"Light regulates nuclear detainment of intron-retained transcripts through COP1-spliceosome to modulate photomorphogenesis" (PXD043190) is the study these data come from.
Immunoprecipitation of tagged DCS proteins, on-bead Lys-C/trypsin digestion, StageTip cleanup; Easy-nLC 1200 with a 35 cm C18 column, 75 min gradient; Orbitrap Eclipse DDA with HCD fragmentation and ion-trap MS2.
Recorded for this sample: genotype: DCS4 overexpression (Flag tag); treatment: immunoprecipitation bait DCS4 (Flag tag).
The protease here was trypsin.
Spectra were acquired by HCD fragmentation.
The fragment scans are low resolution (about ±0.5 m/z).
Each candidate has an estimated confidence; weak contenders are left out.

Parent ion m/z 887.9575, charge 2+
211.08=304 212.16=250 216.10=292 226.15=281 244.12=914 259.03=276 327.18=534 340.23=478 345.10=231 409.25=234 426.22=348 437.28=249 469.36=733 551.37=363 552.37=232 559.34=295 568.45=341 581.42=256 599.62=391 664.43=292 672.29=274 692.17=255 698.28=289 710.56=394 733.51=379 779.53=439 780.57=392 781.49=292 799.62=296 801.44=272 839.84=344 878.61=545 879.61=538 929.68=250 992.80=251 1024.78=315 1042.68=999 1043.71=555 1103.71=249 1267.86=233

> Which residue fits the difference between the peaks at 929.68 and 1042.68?
Spacing 113.00 -> leucine or isoleucine (L/I), residue mass 113.08.

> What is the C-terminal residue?
Phenylalanine (F).

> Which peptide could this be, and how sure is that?
NETVDLEKIPIEEVF, 99%

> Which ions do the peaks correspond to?
1042.68 b9, 244.12 b2, 1043.71 b9 M+1, 878.61 precursor-H2O^2, 327.18 b3-H2O, 733.51 y6, 426.22 b4-H2O, 559.34 b5, 216.10 a2, 226.15 b2-H2O, 672.29 b6, 801.44 b7, 929.68 b8, 1103.71 y9, 345.10 b3